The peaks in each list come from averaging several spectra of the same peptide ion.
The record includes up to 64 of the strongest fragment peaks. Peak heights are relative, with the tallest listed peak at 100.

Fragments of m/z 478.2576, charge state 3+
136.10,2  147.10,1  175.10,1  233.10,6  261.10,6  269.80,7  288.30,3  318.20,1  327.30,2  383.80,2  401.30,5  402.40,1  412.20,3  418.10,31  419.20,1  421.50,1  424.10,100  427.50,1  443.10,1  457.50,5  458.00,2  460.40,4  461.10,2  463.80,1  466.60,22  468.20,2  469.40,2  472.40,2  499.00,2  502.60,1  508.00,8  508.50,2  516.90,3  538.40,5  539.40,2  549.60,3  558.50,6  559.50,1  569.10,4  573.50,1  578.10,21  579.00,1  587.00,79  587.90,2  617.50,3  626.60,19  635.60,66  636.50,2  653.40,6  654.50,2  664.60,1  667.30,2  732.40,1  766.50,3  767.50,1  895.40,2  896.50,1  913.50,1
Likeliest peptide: YPGTTFIDHLIR
Estimated probability: 0.99
Next best: none found
Formula: C67H101N17O18
Calculated monoisotopic mass: 1431.7510 Da
Share of listed intensity explained: 81%
From protein: Probable ATP-citrate synthase subunit 1 (SPBC1703.07, Q9P7W3)
Taxon: Schizosaccharomyces pombe
Matched peaks:
mz,ion
233.10,a2
261.10,b2
269.80,y4++
288.30,y2
401.30,y3
402.40,y3 isotope
418.10,y11-H2O+++
424.10,y11+++
457.50,y7++
499.00,y8-H2O++
516.90,b9++
538.40,y4
539.40,y4 isotope
558.50,y9++
578.10,y10-H2O++
587.00,y10++
626.60,y11-H2O++
635.60,y11++
653.40,y5
654.50,y5 isotope
766.50,y6
767.50,y6 isotope
895.40,b8
896.50,b8 isotope

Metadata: Material from Schizosaccharomyces pombe was analysed. Peptide fragmentation: CID. Expect fragment mass errors of up to 0.5 m/z.